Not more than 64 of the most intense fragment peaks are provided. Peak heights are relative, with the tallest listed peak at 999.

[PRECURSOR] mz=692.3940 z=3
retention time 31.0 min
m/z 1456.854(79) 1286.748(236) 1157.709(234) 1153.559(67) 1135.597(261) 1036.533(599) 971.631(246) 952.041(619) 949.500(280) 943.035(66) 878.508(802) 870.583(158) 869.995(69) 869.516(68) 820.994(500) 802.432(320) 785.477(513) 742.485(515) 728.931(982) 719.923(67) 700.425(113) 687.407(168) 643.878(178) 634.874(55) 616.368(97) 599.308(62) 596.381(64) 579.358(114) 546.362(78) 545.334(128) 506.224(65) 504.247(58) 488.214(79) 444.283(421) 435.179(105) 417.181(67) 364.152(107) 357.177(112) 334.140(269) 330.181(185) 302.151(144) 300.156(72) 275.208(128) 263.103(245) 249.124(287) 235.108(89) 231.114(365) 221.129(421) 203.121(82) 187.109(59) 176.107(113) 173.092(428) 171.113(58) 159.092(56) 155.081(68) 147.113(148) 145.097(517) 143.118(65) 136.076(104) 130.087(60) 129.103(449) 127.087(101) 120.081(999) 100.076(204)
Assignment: ATFDALGIEWTKPVGTIKK
Chance of being right: 99%
Elemental formula: C97H155N23O27 | Calculated mass: 2074.1463 Da | Error: +6.7 ppm | Intensity explained: 69% | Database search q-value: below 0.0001 | Organism: Methanococcus maripaludis | Stretches of unproven order: A1-T2, P13-V14, G15-I17
Peaks accounted for: F immonium = 120.081, y1-18 = 129.103, y1-17 = 130.087, int(LG-28) = 143.118, a2 = 145.097, y1 = 147.113, b2-18 = 155.081, W immonium = 159.092, int(LG) = 171.113, b2 = 173.092, int(FD-28) = 235.108, int(FD) = 263.103, y2 = 275.208, int(DAL) = 300.156, b3-18 = 302.151, int(FDA) = 334.140, int(DALG) = 357.177, int(TFD) = 364.152, b4-18 = 417.181, b5-18 = 488.214, b5 = 506.224, y5 = 546.362, y10(2+) = 579.358, int(PVGTIK) = 596.381, y11-18(2+) = 634.874, y11(2+) = 643.878, y12(2+) = 700.425, y13-18(2+) = 719.923, y13(2+) = 728.931, y7 = 742.485, y14(2+) = 785.477, y15(2+) = 820.994, y16-17(2+) = 869.995, y8 = 870.583, y16(2+) = 878.508, y17-18(2+) = 943.035, y17(2+) = 952.041, y9 = 971.631, y10 = 1157.709, y11 = 1286.748, y13 = 1456.854
Probable co-eluting peptide: FTVSFDAATPSIK, 2+, precursor 692.36. Ions: b2 = 249.124, y4 = 444.283, y5 = 545.334, y6 = 616.368, y7 = 687.407, y8 = 802.432, y9 = 949.500, y10 = 1036.533, y11 = 1135.597

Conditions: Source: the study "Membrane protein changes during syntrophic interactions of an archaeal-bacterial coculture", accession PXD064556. Organisms in this study: Nitratidesulfovibrio vulgaris str. Hildenborough and Methanococcus maripaludis S2. Sample details: treatment: monoculture; material: whole cells; medium: CCMA medium, anaerobic, 37 °C; time: stationary phase. The digest was prepared with trypsin. Instrument and fragmentation method: Orbitrap Exploris 480, HCD.